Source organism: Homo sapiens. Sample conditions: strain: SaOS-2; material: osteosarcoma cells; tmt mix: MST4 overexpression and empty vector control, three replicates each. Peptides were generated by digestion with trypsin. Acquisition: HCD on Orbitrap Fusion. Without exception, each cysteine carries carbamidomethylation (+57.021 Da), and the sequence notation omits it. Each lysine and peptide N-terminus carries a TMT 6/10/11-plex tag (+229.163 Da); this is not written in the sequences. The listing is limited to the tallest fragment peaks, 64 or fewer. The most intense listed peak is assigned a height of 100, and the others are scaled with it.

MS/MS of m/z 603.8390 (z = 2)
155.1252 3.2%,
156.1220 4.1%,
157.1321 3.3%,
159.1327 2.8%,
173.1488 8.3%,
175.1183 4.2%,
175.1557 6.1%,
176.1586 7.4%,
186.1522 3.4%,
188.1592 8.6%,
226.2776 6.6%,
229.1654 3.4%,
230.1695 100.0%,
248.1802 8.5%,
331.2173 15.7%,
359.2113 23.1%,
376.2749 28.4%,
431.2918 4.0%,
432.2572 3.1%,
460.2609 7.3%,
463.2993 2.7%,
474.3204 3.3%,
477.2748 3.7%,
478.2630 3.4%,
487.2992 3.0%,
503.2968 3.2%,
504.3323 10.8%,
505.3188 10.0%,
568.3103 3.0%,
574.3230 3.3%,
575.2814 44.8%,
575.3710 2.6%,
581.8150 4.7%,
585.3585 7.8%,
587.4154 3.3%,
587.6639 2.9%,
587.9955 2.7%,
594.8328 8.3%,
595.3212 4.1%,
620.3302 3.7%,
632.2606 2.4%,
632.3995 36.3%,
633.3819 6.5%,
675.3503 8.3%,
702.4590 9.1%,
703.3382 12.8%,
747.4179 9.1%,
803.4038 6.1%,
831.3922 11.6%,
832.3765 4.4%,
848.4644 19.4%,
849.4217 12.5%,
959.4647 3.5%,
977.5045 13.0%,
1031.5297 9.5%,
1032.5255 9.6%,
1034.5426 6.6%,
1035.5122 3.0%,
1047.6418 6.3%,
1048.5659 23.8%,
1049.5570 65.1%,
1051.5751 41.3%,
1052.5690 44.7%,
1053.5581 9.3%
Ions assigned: cleaved tag 230.17, a1 331.22, b1 359.21, y1 376.27, a2 432.26, b2 460.26, y2-NH3 487.30, y2 504.33, b3 575.28, y3 575.37, p-H2O++ 594.83, p-NH3++ 595.32, y4 632.40, a5 675.35, b5 703.34, y5 747.42, a6 803.40, b6 831.39, y6 848.46
Sequence: ETDGAQK (0.95)
Modified residues: only the fixed ones
Chemical formula: C45[13C]8H89N11[15N]2O18
Theoretical neutral mass: 1205.6658 Da
Backbone bonds with an ion: 6 of 6
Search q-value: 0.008
Taxon: Homo sapiens
Neutral mass: 1205.663 Da
Stretches of unproven order: none